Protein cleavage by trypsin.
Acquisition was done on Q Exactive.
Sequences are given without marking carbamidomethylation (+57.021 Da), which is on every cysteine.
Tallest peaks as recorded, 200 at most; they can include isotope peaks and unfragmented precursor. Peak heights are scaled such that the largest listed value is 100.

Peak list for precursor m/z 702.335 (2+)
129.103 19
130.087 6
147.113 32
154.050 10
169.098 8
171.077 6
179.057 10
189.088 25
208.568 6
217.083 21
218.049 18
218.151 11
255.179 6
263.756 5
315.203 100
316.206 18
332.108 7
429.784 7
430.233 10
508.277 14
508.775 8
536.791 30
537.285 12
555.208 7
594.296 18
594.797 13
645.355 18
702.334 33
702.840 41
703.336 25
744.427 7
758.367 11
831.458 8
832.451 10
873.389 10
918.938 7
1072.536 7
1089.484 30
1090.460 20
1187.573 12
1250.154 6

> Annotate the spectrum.
147.113	y1 +K
218.151	y2 +A
315.203	y3 +P
430.233	y4 +D
645.355	y6 +SK
744.427	y7 +V
831.458	y8 +S
508.277	y10++ +PS
536.791	y11++ +G
1187.573	y12 +D
594.296	y12++
217.083	b2 +SE
332.108	b3 +D
1089.484	b11
129.103	y1-H2O
130.087	y1-NH3
555.208	b6-H2O
189.088	a2
702.334	prec++
169.098	int. PA
316.206	y3 iso1
508.775	y10++ iso1
594.797	y12++ iso1
702.840	prec++ iso1
703.336	prec++ iso2

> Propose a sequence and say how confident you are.
1. SEDGPSSVSKDPAK (very strong)